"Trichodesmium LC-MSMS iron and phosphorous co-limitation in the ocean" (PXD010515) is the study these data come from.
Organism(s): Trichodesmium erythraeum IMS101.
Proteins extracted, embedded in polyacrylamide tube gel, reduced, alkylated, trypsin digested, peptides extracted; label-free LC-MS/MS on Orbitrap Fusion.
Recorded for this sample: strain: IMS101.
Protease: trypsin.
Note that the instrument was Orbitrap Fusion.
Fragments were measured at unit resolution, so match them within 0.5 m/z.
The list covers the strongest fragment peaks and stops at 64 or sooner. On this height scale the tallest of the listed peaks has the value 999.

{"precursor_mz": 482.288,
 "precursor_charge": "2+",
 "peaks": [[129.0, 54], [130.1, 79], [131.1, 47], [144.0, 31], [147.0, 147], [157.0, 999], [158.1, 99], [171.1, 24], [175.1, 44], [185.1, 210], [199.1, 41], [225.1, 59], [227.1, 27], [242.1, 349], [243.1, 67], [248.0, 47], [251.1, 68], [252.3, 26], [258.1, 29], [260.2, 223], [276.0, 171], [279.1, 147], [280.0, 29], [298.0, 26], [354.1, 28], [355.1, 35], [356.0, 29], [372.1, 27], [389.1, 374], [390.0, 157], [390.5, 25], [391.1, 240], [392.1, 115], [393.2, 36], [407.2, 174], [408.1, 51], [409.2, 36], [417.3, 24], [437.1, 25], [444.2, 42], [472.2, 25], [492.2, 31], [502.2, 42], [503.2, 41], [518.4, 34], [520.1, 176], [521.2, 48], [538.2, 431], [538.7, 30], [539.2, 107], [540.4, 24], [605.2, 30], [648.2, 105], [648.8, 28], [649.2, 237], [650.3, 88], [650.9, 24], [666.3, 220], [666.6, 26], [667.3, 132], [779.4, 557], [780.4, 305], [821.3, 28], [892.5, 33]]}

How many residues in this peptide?
Peptide length = 8 residues.

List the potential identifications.
* AIIQFMLK 0.99

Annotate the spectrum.
y1-H2O: 129.0
y1-NH3: 130.1
y1: 147.0
a2: 157.0
b2: 185.1
y2-H2O: 242.1
y2: 260.2
y3: 391.1
y4: 538.2
y5-H2O: 648.2
y5-NH3: 649.2
y5-NH3 13C: 650.3
y5: 666.3
y6: 779.4
y6 13C: 780.4
y7: 892.5

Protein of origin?
Serine--tRNA ligase (serS, Q10YR2), residues 180 to 187.

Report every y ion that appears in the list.
y1, y2, y3, y4, y5, y6 and y7.

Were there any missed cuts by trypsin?
None.